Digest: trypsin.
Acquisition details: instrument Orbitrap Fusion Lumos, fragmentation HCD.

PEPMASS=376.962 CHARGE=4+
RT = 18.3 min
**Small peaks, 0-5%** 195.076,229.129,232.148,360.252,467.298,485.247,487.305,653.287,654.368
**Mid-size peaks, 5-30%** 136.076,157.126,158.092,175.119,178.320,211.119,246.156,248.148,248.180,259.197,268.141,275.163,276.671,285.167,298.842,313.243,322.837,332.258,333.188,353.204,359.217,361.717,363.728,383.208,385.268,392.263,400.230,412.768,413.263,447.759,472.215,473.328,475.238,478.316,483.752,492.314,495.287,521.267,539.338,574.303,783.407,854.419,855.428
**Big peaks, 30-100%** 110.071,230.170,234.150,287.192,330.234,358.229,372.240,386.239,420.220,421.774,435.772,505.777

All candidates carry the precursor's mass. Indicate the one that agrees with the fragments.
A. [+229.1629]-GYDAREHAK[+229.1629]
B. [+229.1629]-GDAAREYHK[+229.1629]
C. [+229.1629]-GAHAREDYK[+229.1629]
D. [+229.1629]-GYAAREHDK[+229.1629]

Option C.

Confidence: near certain, 99%
Peak assignments:
110.07,imm(H)
136.08,imm(Y)
230.17,tag ion
248.15,b3++
259.20,a1
287.19,b1
322.84,b7+++
330.23,a2
353.20,b5-NH3++
358.23,b2
361.72,b5++
383.21,y7+++
467.30,a3
472.22,internal ARED
475.24,b7-NH3++
483.75,b7++
495.29,b3
505.78,y6++
539.34,y2
574.30,y7++
654.37,y3
783.41,y4